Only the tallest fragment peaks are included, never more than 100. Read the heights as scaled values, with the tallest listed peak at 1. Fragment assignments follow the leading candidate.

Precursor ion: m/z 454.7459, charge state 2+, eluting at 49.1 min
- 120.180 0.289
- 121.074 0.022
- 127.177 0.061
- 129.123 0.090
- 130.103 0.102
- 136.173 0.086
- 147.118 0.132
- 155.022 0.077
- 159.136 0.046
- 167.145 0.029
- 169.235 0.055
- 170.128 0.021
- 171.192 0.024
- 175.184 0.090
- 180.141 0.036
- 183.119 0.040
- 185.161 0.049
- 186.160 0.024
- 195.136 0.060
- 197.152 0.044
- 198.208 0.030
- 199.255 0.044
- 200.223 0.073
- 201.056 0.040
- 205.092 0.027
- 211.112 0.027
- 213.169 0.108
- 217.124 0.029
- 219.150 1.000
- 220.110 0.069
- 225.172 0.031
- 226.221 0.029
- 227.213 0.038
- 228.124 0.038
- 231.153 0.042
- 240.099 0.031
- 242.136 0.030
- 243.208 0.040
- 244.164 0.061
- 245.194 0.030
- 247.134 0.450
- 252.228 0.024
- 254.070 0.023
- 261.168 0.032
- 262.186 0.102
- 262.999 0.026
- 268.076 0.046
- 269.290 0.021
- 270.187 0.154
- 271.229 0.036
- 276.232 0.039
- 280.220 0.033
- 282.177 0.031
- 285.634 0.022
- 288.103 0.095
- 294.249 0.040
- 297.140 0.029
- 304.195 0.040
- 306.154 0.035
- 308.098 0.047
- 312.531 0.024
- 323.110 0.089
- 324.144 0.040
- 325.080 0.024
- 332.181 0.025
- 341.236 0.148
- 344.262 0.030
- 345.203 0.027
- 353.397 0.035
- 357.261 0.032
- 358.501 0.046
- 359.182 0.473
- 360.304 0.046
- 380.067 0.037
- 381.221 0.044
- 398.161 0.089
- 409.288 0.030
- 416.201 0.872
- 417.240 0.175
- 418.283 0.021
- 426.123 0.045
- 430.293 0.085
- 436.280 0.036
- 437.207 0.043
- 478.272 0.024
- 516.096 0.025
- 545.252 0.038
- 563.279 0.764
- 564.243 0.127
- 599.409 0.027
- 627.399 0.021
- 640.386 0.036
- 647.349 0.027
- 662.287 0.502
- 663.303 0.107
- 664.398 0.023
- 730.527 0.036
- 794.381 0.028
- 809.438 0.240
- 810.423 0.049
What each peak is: 147.118 [y1], 359.182 [y3], 416.201 [y4], 563.279 [y5], 809.438 [y7], 247.134 [b2], 647.349 [b6], 545.252 [y5-H2O], 219.150 [a2]
First choice: VFVFGPDK (secure, 99%)
PTMs: none | Elemental formula: C45H65N9O11 | Monoisotopic mass: 907.4804 Da | Mass error: -3.4 ppm | Share of listed intensity explained: 44% | From protein: Peroxiredoxin-6 (PRDX6, P30041) | Measured neutral mass: 907.477 Da

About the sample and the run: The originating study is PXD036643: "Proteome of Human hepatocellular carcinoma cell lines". The specimen is from Homo sapiens. Sample conditions: run type: fraction series; strain: HCCLM3; material: cultured cells; health: hepatocellular carcinoma; medium: DMEM with 10% fetal bovine serum; extract: whole-cell lysate tryptic peptides, high-pH reversed-phase fractionated; fraction: 5. The protease used was trypsin. MS/MS on Q Exactive HF, fragmentation by HCD.